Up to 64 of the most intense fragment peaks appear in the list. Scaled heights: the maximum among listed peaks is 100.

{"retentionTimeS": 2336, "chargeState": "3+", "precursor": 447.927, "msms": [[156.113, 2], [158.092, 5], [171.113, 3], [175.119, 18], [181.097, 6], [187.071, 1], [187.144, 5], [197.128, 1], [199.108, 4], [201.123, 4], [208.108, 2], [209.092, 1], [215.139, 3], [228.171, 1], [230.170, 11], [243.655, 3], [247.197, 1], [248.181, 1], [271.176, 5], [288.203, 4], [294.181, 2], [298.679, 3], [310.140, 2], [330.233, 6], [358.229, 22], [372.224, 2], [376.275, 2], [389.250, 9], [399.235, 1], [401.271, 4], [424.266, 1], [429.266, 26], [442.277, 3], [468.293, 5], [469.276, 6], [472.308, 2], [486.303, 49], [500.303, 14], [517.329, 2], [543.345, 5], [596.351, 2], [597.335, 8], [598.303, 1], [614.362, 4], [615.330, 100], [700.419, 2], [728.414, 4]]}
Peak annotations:
ion	m/z
b4	615.330
y4	486.303
b2	429.266
b1	358.229
y1	175.119
b3	500.303
whole tag	230.170
y3	389.250
y5-NH3	597.335
a1	330.233
y4-NH3	469.276
internal-PT-H2O	181.097
y2-NH3	271.176
y4-H2O	468.293
internal-TL-CO	187.144
y1-NH3	158.092
y5	614.362
y2	288.203
b5	728.414
a2	401.271
internal-PT	199.108
internal-PT-CO	171.113
y5-H2O²⁺	298.679
internal-TL	215.139
y4²⁺	243.655
y3-NH3	372.224
a3	472.308
y5-H2O	596.351
a5	700.419
b4-NH3	598.303
internal-AD	187.071
internal-TL-H2O	197.128
First choice: [TMT6plex]-QAADIQPTLR
Posterior probability: 0.99
Molecular formula: C55[13C]4H101N16[15N]O18; Monoisotopic mass: 1340.7615 Da; Explained intensity: 92%; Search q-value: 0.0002; Neutral mass: 1340.759 Da

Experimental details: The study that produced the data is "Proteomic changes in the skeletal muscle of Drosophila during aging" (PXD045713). The sample derives from Drosophila melanogaster. Enzyme: trypsin. The peptide ions were fragmented by HCD; the mass spectrometer was Orbitrap Fusion.